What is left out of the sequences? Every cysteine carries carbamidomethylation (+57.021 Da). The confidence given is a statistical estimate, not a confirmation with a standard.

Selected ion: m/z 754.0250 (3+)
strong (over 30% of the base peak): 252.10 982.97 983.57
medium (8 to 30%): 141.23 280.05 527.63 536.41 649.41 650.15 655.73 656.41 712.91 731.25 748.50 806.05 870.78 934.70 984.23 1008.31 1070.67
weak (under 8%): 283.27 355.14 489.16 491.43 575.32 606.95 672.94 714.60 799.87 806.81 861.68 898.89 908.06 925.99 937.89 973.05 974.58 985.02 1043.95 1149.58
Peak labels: 974.58: y(8), 536.41: y(9)^2 +P, 649.41: y(11)^2 +PE, 731.25: y(12)^2 +Y, 799.87: y(13)^2 +H, 1008.31: y(17)^2, 1043.95: b(18)^2
Top hit: MNAMNTHYPEPTRIESVNR (0.90)
Modifications: none; Calculated mass: 2259.0525 Da; Mass error: +0.3 ppm; Matched intensity: 12%; Bond coverage: 7 of 18; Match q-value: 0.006; From protein: Acetolactate synthase small subunit (ilvN, A0A1S1P219); Position in protein: 1-19; Protein's organism: Methylorubrum extorquens; Neutral mass: 2259.053 Da

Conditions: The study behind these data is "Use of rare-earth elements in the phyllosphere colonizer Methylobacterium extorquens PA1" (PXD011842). The sample was sourced from Methylorubrum extorquens PA1. Sample conditions: strain: PA1; material: bacterial cells. Digestion was done with trypsin. Recorded with HCD fragmentation (instrument: Orbitrap Fusion). The fragment scans are low resolution (about ±0.5 m/z).